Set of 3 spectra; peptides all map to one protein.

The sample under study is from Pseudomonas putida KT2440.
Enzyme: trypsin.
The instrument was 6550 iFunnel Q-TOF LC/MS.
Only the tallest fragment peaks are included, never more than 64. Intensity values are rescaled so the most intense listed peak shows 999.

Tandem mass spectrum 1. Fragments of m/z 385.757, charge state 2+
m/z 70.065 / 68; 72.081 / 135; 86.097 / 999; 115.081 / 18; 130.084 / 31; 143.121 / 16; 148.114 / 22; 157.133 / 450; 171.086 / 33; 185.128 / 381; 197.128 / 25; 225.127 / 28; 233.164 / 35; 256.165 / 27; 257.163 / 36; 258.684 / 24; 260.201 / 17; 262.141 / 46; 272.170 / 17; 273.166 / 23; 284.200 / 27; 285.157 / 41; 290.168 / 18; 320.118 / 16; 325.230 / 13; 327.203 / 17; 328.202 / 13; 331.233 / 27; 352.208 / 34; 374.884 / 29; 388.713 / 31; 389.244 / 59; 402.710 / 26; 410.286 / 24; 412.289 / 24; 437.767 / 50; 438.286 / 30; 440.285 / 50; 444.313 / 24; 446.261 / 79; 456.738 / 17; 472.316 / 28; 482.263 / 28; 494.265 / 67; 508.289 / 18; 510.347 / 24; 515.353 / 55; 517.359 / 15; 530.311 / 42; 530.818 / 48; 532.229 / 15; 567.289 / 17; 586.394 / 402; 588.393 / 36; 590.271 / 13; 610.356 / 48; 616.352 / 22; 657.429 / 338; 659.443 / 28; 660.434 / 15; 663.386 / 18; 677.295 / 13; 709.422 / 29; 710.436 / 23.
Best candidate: IAAAIALK
Probability correct: 99%
Also possible: nothing close
Peak labels:
m/z 70.065 / 68 [?]; 72.081 / 135 [?]; 86.097 / 999 [imm. L/I]; 115.081 / 18 [?]; 130.084 / 31 [y1-NH3]; 143.121 / 16 [?]; 148.114 / 22 [?]; 157.133 / 450 [a2]; 171.086 / 33 [?]; 185.128 / 381 [b2]; 197.128 / 25 [?]; 225.127 / 28 [?]; 233.164 / 35 [?]; 256.165 / 27 [b3]; 257.163 / 36 [?]; 258.684 / 24 [?]; 260.201 / 17 [y2]; 262.141 / 46 [?]; 272.170 / 17 [?]; 273.166 / 23 [?]; 284.200 / 27 [?]; 285.157 / 41 [?]; 290.168 / 18 [?]; 320.118 / 16 [?]; 325.230 / 13 [?]; 327.203 / 17 [b4]; 328.202 / 13 [?]; 331.233 / 27 [y3]; 352.208 / 34 [?]; 374.884 / 29 [?]; 388.713 / 31 [?]; 389.244 / 59 [?]; 402.710 / 26 [?]; 410.286 / 24 [?]; 412.289 / 24 [a5]; 437.767 / 50 [?]; 438.286 / 30 [?]; 440.285 / 50 [b5]; 444.313 / 24 [y4]; 446.261 / 79 [?]; 456.738 / 17 [?]; 472.316 / 28 [?]; 482.263 / 28 [?]; 494.265 / 67 [?]; 508.289 / 18 [?]; 510.347 / 24 [?]; 515.353 / 55 [y5]; 517.359 / 15 [?]; 530.311 / 42 [?]; 530.818 / 48 [?]; 532.229 / 15 [?]; 567.289 / 17 [?]; 586.394 / 402 [y6]; 588.393 / 36 [?]; 590.271 / 13 [?]; 610.356 / 48 [?]; 616.352 / 22 [?]; 657.429 / 338 [y7]; 659.443 / 28 [?]; 660.434 / 15 [?]; 663.386 / 18 [?]; 677.295 / 13 [?]; 709.422 / 29 [?]; 710.436 / 23 [?].

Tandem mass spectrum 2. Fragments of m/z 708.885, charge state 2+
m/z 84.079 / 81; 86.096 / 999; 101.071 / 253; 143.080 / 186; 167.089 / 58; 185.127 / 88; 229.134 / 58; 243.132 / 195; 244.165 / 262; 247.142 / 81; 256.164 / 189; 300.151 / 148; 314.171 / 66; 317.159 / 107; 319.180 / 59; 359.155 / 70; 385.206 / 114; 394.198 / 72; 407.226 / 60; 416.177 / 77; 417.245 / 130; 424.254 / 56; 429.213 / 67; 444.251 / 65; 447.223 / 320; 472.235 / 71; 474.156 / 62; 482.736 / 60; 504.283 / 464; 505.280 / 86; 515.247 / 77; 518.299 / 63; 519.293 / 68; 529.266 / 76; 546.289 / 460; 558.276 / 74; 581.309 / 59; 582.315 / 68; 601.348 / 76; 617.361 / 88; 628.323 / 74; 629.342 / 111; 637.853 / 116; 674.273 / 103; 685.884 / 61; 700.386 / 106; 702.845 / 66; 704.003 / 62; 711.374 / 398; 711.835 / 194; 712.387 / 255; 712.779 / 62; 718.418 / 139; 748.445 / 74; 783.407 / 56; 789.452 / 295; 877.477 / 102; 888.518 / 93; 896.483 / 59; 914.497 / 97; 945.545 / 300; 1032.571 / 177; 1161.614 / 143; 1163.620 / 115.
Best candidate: AAIESGVATLPYPK
Probability correct: 99%
Also possible: nothing close
Peak labels:
m/z 84.079 / 81 [?]; 86.096 / 999 [imm. L/I]; 101.071 / 253 [?]; 143.080 / 186 [b2]; 167.089 / 58 [?]; 185.127 / 88 [internal AI]; 229.134 / 58 [?]; 243.132 / 195 [internal IE]; 244.165 / 262 [y2]; 247.142 / 81 [?]; 256.164 / 189 [b3]; 300.151 / 148 [?]; 314.171 / 66 [internal AIE]; 317.159 / 107 [?]; 319.180 / 59 [?]; 359.155 / 70 [?]; 385.206 / 114 [b4]; 394.198 / 72 [?]; 407.226 / 60 [y3]; 416.177 / 77 [?]; 417.245 / 130 [?]; 424.254 / 56 [?]; 429.213 / 67 [?]; 444.251 / 65 [?]; 447.223 / 320 [?]; 472.235 / 71 [b5]; 474.156 / 62 [?]; 482.736 / 60 [?]; 504.283 / 464 [y4]; 505.280 / 86 [?]; 515.247 / 77 [?]; 518.299 / 63 [?]; 519.293 / 68 [?]; 529.266 / 76 [b6]; 546.289 / 460 [?]; 558.276 / 74 [?]; 581.309 / 59 [y11++]; 582.315 / 68 [?]; 601.348 / 76 [?]; 617.361 / 88 [y5]; 628.323 / 74 [b7]; 629.342 / 111 [y12-NH3++]; 637.853 / 116 [y12++]; 674.273 / 103 [?]; 685.884 / 61 [?]; 700.386 / 106 [prec-NH3++]; 702.845 / 66 [?]; 704.003 / 62 [?]; 711.374 / 398 [?]; 711.835 / 194 [?]; 712.387 / 255 [?]; 712.779 / 62 [?]; 718.418 / 139 [y6]; 748.445 / 74 [?]; 783.407 / 56 [?]; 789.452 / 295 [y7]; 877.477 / 102 [?]; 888.518 / 93 [y8]; 896.483 / 59 [?]; 914.497 / 97 [?]; 945.545 / 300 [y9]; 1032.571 / 177 [y10]; 1161.614 / 143 [y11]; 1163.620 / 115 [?].

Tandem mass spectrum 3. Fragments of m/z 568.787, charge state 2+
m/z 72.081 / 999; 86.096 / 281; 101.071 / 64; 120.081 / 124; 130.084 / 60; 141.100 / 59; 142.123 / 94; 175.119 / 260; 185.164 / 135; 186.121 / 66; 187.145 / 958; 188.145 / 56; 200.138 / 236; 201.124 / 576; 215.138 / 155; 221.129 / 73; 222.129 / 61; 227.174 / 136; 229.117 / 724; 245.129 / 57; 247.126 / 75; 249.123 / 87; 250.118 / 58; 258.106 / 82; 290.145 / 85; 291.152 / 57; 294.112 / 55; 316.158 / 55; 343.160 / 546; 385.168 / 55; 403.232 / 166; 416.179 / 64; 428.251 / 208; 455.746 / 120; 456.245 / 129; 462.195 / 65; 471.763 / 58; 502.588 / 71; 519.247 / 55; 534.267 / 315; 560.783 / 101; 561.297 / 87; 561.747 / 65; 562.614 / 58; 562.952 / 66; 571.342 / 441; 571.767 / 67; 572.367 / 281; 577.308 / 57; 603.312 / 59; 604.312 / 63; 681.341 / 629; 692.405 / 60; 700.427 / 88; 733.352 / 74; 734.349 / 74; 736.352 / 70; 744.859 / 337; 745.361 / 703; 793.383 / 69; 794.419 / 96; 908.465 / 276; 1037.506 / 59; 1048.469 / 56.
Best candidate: VENIFMIDR
Probability correct: 99%
Also possible: nothing close
Peak labels:
m/z 72.081 / 999 [imm. V]; 86.096 / 281 [imm. L/I]; 101.071 / 64 [?]; 120.081 / 124 [imm. F]; 130.084 / 60 [?]; 141.100 / 59 [?]; 142.123 / 94 [?]; 175.119 / 260 [y1]; 185.164 / 135 [?]; 186.121 / 66 [?]; 187.145 / 958 [?]; 188.145 / 56 [?]; 200.138 / 236 [?]; 201.124 / 576 [a2]; 215.138 / 155 [?]; 221.129 / 73 [?]; 222.129 / 61 [?]; 227.174 / 136 [?]; 229.117 / 724 [b2]; 245.129 / 57 [internal MI]; 247.126 / 75 [?]; 249.123 / 87 [?]; 250.118 / 58 [?]; 258.106 / 82 [?]; 290.145 / 85 [y2]; 291.152 / 57 [?]; 294.112 / 55 [?]; 316.158 / 55 [?]; 343.160 / 546 [b3]; 385.168 / 55 [?]; 403.232 / 166 [y3]; 416.179 / 64 [?]; 428.251 / 208 [a4]; 455.746 / 120 [?]; 456.245 / 129 [b4]; 462.195 / 65 [?]; 471.763 / 58 [?]; 502.588 / 71 [?]; 519.247 / 55 [?]; 534.267 / 315 [y4]; 560.783 / 101 [?]; 561.297 / 87 [?]; 561.747 / 65 [?]; 562.614 / 58 [?]; 562.952 / 66 [?]; 571.342 / 441 [?]; 571.767 / 67 [?]; 572.367 / 281 [?]; 577.308 / 57 [?]; 603.312 / 59 [b5]; 604.312 / 63 [?]; 681.341 / 629 [y5]; 692.405 / 60 [?]; 700.427 / 88 [?]; 733.352 / 74 [?]; 734.349 / 74 [b6]; 736.352 / 70 [?]; 744.859 / 337 [?]; 745.361 / 703 [?]; 793.383 / 69 [?]; 794.419 / 96 [y6]; 908.465 / 276 [y7]; 1037.506 / 59 [y8]; 1048.469 / 56 [?].

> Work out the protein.
NADP-dependent malic enzyme (maeB, Q88CU5).

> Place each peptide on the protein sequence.
VENIFMIDR (212-220), IAAAIALK (342-349), AAIESGVATLPYPK (396-409).

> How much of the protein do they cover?
7% (31 of 422 residues).